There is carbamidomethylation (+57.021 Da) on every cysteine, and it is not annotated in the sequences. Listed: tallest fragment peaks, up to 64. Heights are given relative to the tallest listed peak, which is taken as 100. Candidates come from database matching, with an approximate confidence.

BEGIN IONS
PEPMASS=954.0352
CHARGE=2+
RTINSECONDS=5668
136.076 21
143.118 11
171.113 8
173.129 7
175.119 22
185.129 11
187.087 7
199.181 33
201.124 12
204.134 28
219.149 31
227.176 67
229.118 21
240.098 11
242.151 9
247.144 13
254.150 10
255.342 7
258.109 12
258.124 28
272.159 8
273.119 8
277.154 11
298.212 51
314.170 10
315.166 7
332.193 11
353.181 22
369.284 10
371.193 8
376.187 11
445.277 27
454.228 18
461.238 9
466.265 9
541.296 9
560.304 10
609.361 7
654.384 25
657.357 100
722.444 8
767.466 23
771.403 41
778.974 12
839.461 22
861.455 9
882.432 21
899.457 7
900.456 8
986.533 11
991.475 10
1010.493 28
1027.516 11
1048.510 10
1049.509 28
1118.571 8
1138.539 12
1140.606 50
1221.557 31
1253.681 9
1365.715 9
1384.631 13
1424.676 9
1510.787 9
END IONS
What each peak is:
- 204.134: y2
- 332.193: y3
- 445.277: y4
- 560.304: y5
- 657.357: y6
- 771.403: y7
- 899.457: y8
- 1027.516: y9
- 1140.606: y10
- 1253.681: y11
- 1510.787: y13
- 227.176: b2
- 298.212: b3
- 654.384: b6
- 767.466: b7
- 315.166: y3-NH3
- 882.432: y8-NH3
- 1010.493: y9-NH3
- 199.181: a2
- 143.118: int. AV-CO
- 171.113: int. AV
- 185.129: int. LA
- 201.124: int. VE-CO
- 229.118: int. VE
- 240.098: int. EQ-H2O
- 242.151: int. QL
- 258.109: int. EQ
- 353.181: int. EQL-H2O
- 371.193: int. EQL
- 454.228: int. PDLQ
- 900.456: y8 13C
Ranked matches:
* LLAVEQLLQQNPDLQGK	firm, 99%
Modifications: none | Elemental formula: C84H143N23O27 | Calculated mass: 1906.0524 Da | Mass error: +1.8 ppm | Bonds covered: 13 of 16 | Order not fixed by the main ion series: E5-Q6, G16-K17

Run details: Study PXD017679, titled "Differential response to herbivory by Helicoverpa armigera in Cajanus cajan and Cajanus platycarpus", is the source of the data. The sample originates from Cajanus cajan. Sample details: material: leaf. The protease used was trypsin. Instrument of acquisition: Q Exactive HF.